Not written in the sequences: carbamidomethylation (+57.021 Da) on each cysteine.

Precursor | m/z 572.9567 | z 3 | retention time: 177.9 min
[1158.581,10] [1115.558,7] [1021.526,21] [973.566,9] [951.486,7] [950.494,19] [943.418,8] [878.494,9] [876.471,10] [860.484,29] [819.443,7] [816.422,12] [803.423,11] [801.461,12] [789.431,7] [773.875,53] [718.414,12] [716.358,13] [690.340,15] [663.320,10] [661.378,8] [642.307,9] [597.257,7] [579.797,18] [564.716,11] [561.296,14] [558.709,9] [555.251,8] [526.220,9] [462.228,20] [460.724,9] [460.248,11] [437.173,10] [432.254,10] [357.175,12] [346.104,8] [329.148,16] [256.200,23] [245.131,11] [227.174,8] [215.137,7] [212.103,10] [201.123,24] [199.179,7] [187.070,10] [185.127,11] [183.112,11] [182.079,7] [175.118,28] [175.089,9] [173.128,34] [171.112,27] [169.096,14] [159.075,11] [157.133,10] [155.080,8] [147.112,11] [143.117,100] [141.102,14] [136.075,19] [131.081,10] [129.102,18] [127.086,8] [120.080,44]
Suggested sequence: AVDSSVHAFLEVTADR
P(correct): 99%
Molecular formula: C74H117N21O26
Matched intensity: 50%
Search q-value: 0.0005
Ions assigned: 175.118 y(1) | 462.228 y(4) | 561.296 y(5) | 690.340 y(6) | 803.423 y(7) | 950.494 y(8) | 1021.526 y(9) | 1158.581 y(10) | 579.797 y(10)(2+) | 716.358 y(13)(2+) | 773.875 y(14)(2+) | 171.112 b(2) | 143.117 a(2) | 159.075 int AD-CO | 173.128 int VT-CO | 183.112 int VT-H2O | 187.070 int AD | 201.123 int VT | 120.080 F immonium

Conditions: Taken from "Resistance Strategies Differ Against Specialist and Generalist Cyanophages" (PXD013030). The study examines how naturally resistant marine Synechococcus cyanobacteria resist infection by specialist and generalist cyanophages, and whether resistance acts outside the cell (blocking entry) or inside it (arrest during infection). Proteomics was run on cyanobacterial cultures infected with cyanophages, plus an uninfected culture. Experimental condition: organism: Synechococcus; treatment: cyanophage infection. The proteins were cleaved with trypsin. MS instrument: Q Exactive | fragmentation: HCD.